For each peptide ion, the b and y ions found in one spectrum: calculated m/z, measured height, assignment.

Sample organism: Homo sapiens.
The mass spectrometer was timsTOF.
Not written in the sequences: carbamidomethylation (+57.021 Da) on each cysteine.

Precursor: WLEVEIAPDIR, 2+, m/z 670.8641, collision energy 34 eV
* m/z 288.203, intensità 33 y(2)
* m/z 300.171, intensità 44 b(2)
* m/z 403.230, intensità 32 y(3)
* m/z 429.213, intensità 41 b(3)
* m/z 500.283, intensità 49 y(4)
* m/z 528.282, intensità 23 b(4)
* m/z 571.320, intensità 38 y(5)
* m/z 657.324, intensità 35 b(5)
* m/z 684.404, intensità 76 y(6)
* m/z 770.408, intensità 27 b(6)
* m/z 813.446, intensità 92 y(7)
* m/z 841.445, intensità 11 b(7)
* m/z 912.515, intensità 76 y(8)
* m/z 1041.557, intensità 100 y(9)
* m/z 1053.525, intensità 39 b(9)
* m/z 1154.642, intensità 40 y(10)

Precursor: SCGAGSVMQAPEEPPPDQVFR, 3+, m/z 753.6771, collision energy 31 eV
* m/z 305.091, intensità 7 b(3)
* m/z 322.187, intensità 15 y(2)
* m/z 376.129, intensità 11 b(4)
* m/z 429.727, intensità 18 y(7) 2+
* m/z 478.253, intensità 100 y(8) 2+
* m/z 520.182, intensità 9 b(6)
* m/z 542.775, intensità 14 y(9) 2+
* m/z 549.314, intensità 14 y(4)
* m/z 619.250, intensità 30 b(7)
* m/z 655.822, intensità 38 y(11) 2+
* m/z 664.341, intensità 12 y(5)
* m/z 691.341, intensità 9 y(12) 2+
* m/z 750.291, intensità 12 b(8)
* m/z 755.370, intensità 15 y(13) 2+
* m/z 761.394, intensità 11 y(6)
* m/z 820.891, intensità 19 y(14) 2+
* m/z 858.447, intensità 23 y(7)
* m/z 878.349, intensità 15 b(9)
* m/z 913.941, intensità 11 y(16) 2+
* m/z 942.451, intensità 17 y(17) 2+
* m/z 949.387, intensità 29 b(10)
* m/z 955.500, intensità 18 y(8)
* m/z 1046.439, intensità 10 b(11)
* m/z 1084.542, intensità 13 y(9)
* m/z 1175.482, intensità 8 b(12)
* m/z 1213.585, intensità 14 y(10)
* m/z 1304.525, intensità 27 b(13)
* m/z 1310.638, intensità 10 y(11)
* m/z 1381.675, intensità 15 y(12)

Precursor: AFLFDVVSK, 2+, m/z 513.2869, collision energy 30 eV
* m/z 219.113, intensità 16 b(2)
* m/z 234.145, intensità 24 y(2)
* m/z 332.197, intensità 12 b(3)
* m/z 333.213, intensità 22 y(3)
* m/z 432.282, intensità 18 y(4)
* m/z 547.309, intensità 46 y(5)
* m/z 594.292, intensità 13 b(5)
* m/z 693.361, intensità 19 b(6)
* m/z 694.377, intensità 100 y(6)
* m/z 792.429, intensità 6 b(7)
* m/z 807.461, intensità 38 y(7)
* m/z 954.529, intensità 15 y(8)

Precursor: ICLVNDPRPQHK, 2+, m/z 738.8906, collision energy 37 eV
* m/z 274.122, intensità 72 b(2)
* m/z 284.172, intensità 23 y(2)
* m/z 387.206, intensità 23 b(3)
* m/z 486.274, intensità 58 b(4)
* m/z 509.283, intensità 28 y(4)
* m/z 600.317, intensità 33 b(5)
* m/z 715.344, intensità 63 b(6)
* m/z 762.437, intensità 100 y(6)
* m/z 877.464, intensità 24 y(7)
* m/z 968.498, intensità 29 b(8)
* m/z 991.507, intensità 15 y(8)
* m/z 1090.575, intensità 18 y(9)
* m/z 1203.659, intensità 21 y(10)
* m/z 1363.690, intensità 21 y(11)

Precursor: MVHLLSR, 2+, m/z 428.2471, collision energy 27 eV
* m/z 231.116, intensità 15 b(2)
* m/z 262.151, intensità 32 y(2)
* m/z 368.175, intensità 41 b(3)
* m/z 375.235, intensità 39 y(3)
* m/z 481.259, intensità 26 b(4)
* m/z 488.319, intensità 100 y(4)
* m/z 594.343, intensità 12 b(5)
* m/z 625.378, intensità 76 y(5)
* m/z 724.446, intensità 38 y(6)